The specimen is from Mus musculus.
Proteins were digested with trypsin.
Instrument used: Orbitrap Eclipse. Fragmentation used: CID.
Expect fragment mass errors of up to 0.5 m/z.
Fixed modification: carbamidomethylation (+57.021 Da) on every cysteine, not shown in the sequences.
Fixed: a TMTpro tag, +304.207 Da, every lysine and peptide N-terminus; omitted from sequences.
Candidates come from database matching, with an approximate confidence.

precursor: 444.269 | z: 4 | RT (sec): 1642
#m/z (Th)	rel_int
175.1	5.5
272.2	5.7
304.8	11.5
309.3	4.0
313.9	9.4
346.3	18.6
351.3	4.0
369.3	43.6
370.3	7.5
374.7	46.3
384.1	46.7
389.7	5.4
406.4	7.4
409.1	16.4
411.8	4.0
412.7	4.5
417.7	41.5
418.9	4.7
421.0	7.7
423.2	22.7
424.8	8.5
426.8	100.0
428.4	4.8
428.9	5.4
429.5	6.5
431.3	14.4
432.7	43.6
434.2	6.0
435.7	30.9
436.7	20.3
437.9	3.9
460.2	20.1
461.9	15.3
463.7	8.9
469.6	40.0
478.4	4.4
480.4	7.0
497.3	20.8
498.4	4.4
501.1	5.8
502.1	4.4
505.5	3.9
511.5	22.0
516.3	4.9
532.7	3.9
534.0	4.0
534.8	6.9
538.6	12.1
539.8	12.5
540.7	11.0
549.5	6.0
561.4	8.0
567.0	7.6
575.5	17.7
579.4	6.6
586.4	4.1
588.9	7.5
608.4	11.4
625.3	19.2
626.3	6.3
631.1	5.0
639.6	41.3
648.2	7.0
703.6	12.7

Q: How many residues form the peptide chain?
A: It contains 12 residues.

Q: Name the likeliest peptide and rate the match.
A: RRPPQPIQQPPR
ID confidence: confident

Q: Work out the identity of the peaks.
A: 175.1: y1 | 272.2: y2 | 369.3: y3 | 370.3: y3 M+1 | 384.1: b7+++ | 426.8: b8+++ | 469.6: b9+++ | 497.3: y4 | 498.4: y4 M+1 | 575.5: b7++ | 579.4: y10++ | 608.4: y5-NH3 | 625.3: y5 | 626.3: y5 M+1 | 639.6: b8++ | 703.6: b9++

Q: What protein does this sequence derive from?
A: Disintegrin and metalloproteinase domain-containing protein 10 (Adam10, O35598), residues 724 to 735.

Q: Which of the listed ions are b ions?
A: b7, b8 and b9.

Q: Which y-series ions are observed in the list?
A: y1, y2, y3, y4, y5 and y10.

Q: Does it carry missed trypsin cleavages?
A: No cut occurred after R1, so the count is 1.